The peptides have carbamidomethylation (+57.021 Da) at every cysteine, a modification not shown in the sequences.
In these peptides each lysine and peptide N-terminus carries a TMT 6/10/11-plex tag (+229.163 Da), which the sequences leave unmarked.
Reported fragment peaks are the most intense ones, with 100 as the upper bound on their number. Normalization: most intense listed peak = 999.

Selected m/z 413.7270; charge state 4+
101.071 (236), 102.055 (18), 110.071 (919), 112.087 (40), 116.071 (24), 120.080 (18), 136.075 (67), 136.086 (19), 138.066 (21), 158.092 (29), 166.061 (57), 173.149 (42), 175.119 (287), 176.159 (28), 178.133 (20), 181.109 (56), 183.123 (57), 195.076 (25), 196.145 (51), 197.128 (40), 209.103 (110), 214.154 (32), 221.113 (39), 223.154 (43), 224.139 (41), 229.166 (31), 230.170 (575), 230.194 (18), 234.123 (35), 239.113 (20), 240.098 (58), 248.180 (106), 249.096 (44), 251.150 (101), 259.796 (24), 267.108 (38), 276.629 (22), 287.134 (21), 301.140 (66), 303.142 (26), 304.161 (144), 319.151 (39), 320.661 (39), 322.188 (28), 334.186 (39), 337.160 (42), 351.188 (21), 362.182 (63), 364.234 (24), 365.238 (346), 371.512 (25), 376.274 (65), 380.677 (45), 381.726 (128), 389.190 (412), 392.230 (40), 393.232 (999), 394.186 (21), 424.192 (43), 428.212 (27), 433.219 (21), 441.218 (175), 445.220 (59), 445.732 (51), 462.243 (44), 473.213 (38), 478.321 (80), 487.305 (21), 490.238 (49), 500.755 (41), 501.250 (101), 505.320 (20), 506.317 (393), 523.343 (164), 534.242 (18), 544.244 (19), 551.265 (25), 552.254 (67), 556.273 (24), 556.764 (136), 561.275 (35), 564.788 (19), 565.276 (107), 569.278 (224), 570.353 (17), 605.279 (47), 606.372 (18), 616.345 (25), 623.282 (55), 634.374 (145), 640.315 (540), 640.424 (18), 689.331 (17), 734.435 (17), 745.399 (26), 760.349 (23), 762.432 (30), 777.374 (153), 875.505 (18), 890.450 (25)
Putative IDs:
1) YLQQLHAQHER [confident, 99%]
Modified residues: only the fixed ones
Chemical formula: C70[13C]4H115N22[15N]O20
Precursor error: -0.3 ppm
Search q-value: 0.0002
Protein: Deoxyguanosine kinase (DGUOK, A0A8V0ZF03)
Residues: 224-234
Organism: Gallus gallus
Observed mass: 1650.879 Da
Order not shown by the fragments: none
Peaks accounted for:
- 175.119: y1 +R
- 304.161: y2 +E
- 441.218: y3 +H
- 221.113: y3 2+
- 569.278: y4 +Q
- 640.315: y5 +A
- 320.661: y5 2+
- 777.374: y6 +H
- 389.190: y6 2+
- 259.796: y6 3+
- 890.450: y7 +L
- 445.732: y7 2+
- 393.232: b1 +Y
- 506.317: b2 +L
- 634.374: b3 +Q
- 762.432: b4 +Q
- 158.092: y1-NH3
- 287.134: y2-NH3
- 424.192: y3-NH3
- 551.265: y4-H2O
- 552.254: y4-NH3
- 276.629: y4-NH3 2+
- 623.282: y5-NH3
- 760.349: y6-NH3
- 380.677: y6-NH3 2+
- 500.755: y8-H2O 2+
- 501.250: y8-NH3 2+
- 564.788: y9-H2O 2+
- 565.276: y9-NH3 2+
- 745.399: b4-NH3
- 365.238: a1
- 478.321: a2
- 734.435: a4
- 181.109: internal-HA-CO
- 209.103: internal-HA
- 223.154: internal-LH-CO
- 239.113: internal-HE-CO
- 249.096: internal-HE-H2O
- 251.150: internal-LH
- 267.108: internal-HE
- 322.188: internal-LHA
- 337.160: internal-HAQ
- 101.071: imm. Q
- 102.055: imm. E
- 110.071: imm. H
- 112.087: imm. R-NH3
- 136.075: imm. Y
- 230.170: intact tag

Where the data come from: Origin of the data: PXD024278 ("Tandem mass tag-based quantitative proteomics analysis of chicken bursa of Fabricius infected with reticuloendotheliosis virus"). In terms of species, the sample is from Gallus gallus. Sample details: strain: specific-pathogen-free chicken; material: bursa of Fabricius; fraction: 5. Digestion was done with trypsin. Fragmentation was carried out by HCD, with Q Exactive Plus as the instrument.